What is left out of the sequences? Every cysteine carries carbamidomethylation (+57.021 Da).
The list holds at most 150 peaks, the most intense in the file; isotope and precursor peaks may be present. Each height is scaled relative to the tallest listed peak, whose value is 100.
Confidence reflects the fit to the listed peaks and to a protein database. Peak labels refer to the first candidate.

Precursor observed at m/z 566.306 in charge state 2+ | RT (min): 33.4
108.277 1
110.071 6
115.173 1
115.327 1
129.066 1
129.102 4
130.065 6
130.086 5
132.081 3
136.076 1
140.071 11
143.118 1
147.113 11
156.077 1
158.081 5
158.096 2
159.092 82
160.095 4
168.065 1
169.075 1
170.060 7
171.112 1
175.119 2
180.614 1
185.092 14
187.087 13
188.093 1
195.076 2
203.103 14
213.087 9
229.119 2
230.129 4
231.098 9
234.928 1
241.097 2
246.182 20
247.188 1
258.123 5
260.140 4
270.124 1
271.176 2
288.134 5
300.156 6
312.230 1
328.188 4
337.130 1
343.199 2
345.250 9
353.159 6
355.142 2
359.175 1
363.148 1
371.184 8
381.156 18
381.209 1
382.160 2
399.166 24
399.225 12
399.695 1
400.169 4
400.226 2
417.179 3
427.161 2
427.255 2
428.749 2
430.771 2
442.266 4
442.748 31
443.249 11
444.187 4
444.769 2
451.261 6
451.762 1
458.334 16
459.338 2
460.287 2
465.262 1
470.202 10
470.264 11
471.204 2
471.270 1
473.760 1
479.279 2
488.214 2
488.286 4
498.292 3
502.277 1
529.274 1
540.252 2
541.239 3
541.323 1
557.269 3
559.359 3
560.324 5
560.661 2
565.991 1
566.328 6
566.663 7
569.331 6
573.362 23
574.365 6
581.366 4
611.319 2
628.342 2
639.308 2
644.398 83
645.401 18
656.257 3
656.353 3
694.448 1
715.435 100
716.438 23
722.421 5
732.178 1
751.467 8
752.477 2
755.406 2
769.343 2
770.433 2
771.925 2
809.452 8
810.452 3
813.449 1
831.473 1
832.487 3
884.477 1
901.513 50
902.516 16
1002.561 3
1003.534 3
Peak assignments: 147.113 y1 +K, 246.182 y2 +V, 345.250 y3 +V, 458.334 y4 +L, 573.362 y5 +D, 644.398 y6 +A, 715.435 y7 +A, 901.513 y8 +W, 451.261 y8²⁺, 1002.561 y9 +T, 231.098 b2 +ET, 417.179 b3 +W, 488.214 b4 +A, 129.102 y1-H2O, 130.086 y1-NH3, 442.748 y8-NH3²⁺, 213.087 b2-H2O, 399.166 b3-H2O, 470.202 b4-H2O, 541.239 b5-H2O, 203.103 a2, 229.119 DL internal, 230.129 WA-CO internal, 258.123 WA internal, 260.140 TW-CO internal, 270.124 TW-H2O internal, 288.134 TW internal, 300.156 ADL internal, 312.230 LVV internal, 328.188 DLV internal, 399.225 ADLV internal, 427.255 DLVV internal, 444.187 WAAD internal, 159.092 immonium W, 160.095 immonium W+i, 400.169 b3-H2O+i, 400.226 ADLV internal+i, 443.249 y8-NH3²⁺+i, 451.762 y8²⁺+i, 459.338 y4+i, 471.204 b4-H2O+i, 574.365 y5+i, 645.401 y6+i, 716.438 y7+i, 902.516 y8+i
Call: ETWAADLVVK
Match confidence: 0.99
Next best: n/a
Modifications: none
Calculated monoisotopic mass: 1130.5972 Da
Matched intensity: 71%
Backbone bonds with an ion: 9 of 9
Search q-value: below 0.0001
Source protein: Alanine dehydrogenase 1 (ald, A0A0D8FYF4)
Organism: Ferrimicrobium acidiphilum
Observed mass: 1130.597 Da
Residues whose order the peaks leave open: none

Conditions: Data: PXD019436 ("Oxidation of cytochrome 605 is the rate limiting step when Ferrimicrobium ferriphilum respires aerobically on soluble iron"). The biological material was derived from Ferrimicrobium acidiphilum DSM 19497. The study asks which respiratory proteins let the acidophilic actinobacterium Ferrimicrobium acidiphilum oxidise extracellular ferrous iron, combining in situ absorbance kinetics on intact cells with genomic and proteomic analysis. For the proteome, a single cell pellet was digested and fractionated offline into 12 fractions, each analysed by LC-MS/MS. Conditions of this sample: strain: DSM 19497; material: cells. Cleaved with trypsin. The peptide ions were fragmented by HCD; the mass spectrometer was Orbitrap Fusion.